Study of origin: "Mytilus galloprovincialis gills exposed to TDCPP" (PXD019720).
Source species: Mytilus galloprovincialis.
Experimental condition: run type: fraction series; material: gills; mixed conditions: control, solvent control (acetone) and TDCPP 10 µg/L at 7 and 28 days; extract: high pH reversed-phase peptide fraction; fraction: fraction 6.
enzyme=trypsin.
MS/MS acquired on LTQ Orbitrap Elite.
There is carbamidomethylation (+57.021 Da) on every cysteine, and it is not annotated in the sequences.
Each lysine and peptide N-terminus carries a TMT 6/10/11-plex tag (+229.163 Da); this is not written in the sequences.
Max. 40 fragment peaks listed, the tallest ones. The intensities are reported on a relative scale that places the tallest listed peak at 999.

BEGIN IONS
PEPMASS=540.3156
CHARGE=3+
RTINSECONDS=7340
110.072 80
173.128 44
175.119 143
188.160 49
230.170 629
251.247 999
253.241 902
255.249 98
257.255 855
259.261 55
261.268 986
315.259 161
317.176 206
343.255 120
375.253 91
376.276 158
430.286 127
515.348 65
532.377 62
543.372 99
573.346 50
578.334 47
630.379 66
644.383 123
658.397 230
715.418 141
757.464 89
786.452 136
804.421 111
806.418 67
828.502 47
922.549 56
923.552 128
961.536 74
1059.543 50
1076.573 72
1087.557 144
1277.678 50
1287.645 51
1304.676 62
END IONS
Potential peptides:
1. LSLN[Deamidated]GAWDKR: almost certain
Modified residues: deamidation on N4; Formula: C67[13C]8H121N17[15N]2O20; Theoretical neutral mass: 1617.9244 Da; Share of listed intensity explained: 30%; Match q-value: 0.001; Species: Mytilus galloprovincialis; Precursor neutral mass: 1617.925 Da; Order not fixed by the main ion series: W7-D8
Identified fragments:
y1: 175.119
tag ion: 230.170
a1: 315.259
b1: 343.255
b2: 430.286
y2-NH3: 515.348
y2: 532.377
b3: 543.372
y3-NH3: 630.379
b4: 658.397
b5: 715.418
b6: 786.452
y6: 961.536
y7-NH3: 1059.543
y7: 1076.573
b8: 1087.557